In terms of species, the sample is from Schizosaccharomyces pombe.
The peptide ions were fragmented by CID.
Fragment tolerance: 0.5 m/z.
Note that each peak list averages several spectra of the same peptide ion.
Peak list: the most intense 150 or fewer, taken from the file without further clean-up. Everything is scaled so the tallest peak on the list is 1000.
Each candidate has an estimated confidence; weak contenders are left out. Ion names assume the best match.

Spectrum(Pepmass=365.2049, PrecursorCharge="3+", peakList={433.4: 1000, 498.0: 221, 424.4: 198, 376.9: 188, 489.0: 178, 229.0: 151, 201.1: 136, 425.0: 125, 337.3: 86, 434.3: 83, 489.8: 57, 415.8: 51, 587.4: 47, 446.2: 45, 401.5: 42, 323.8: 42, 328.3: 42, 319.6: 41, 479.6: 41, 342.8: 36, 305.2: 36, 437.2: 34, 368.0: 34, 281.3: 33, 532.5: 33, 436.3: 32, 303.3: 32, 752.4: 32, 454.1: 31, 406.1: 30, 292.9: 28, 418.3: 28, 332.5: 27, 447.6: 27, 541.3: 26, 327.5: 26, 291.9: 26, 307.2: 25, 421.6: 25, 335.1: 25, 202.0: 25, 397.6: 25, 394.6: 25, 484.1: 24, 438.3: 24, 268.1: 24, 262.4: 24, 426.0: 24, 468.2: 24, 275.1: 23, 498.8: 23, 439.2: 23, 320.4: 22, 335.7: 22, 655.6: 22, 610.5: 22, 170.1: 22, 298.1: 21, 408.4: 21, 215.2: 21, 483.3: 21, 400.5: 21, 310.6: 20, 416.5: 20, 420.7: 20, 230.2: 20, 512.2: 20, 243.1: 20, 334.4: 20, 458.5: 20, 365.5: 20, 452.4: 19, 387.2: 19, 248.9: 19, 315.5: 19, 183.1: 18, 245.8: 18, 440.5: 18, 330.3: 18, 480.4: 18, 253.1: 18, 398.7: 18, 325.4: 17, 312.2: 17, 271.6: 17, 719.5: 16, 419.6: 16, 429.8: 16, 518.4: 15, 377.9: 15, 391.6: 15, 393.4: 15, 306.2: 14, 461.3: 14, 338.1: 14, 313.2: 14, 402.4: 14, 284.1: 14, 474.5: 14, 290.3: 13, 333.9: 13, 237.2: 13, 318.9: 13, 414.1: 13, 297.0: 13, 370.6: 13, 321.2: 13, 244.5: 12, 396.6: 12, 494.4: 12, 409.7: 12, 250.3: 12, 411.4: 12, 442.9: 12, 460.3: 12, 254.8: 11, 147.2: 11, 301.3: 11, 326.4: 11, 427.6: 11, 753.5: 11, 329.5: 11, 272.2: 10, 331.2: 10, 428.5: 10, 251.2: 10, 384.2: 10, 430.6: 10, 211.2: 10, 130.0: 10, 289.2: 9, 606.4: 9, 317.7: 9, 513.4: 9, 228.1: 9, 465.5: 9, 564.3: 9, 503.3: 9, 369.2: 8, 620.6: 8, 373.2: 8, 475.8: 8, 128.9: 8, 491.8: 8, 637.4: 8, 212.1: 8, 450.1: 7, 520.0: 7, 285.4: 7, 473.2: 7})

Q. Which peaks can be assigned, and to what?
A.
433.4  y8²⁺
498.0  y9²⁺
424.4  y8-H2O²⁺
376.9  y7²⁺
489.0  y9-H2O²⁺
229.0  b2
201.1  a2
752.4  y7
541.3  y5
753.5  y7 isotope

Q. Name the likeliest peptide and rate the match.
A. VELPNGSIHK, probability 99%

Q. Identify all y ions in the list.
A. y5, y7, y8 and y9.

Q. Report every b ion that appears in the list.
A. b2.

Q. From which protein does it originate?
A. Lipoyl synthase, mitochondrial (lip5, O13642), residues 59 to 68.

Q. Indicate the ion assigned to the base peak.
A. The signal at m/z 433.4 is annotated y8²⁺: the last 8 residues (LPNGSIHK), charge 2+.